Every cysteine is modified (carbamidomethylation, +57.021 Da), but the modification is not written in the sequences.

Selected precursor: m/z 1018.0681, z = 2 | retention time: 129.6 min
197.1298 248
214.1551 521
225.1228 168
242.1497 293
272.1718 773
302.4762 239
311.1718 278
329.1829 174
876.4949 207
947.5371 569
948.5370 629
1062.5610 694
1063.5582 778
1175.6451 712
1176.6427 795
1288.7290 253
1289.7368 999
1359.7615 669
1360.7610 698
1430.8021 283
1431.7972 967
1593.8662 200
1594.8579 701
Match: QLSLYAALIDAGVTTFVPR, 98%
Elemental formula: C94H151N23O27 | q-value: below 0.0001 | Protein: Glutamate--tRNA ligase (gltX, A0A4Y4B246) | Location: 234-252 | Stretches of unproven order: Q1-L2, G12-V17, P18-R19
Assigned peaks:
mz,ion
197.1298,internal-VP
214.1551,a2
225.1228,b2-17
242.1497,b2
272.1718,y2
311.1718,b3-18
329.1829,b3
876.4949,y8
947.5371,y9
948.5370,y9 13C
1062.5610,y10
1063.5582,y10 13C
1175.6451,y11
1176.6427,y11 13C
1288.7290,y12
1359.7615,y13
1360.7610,y13 13C
1430.8021,y14
1593.8662,y15

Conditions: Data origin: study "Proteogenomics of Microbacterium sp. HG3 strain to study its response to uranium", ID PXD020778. Species of origin: Microbacterium sp. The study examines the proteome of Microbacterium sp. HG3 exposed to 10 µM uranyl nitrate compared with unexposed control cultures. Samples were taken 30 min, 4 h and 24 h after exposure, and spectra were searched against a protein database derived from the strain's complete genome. Sample details: strain: HG3. Proteins were subjected to digestion with trypsin. Acquisition instrument: Q Exactive HF.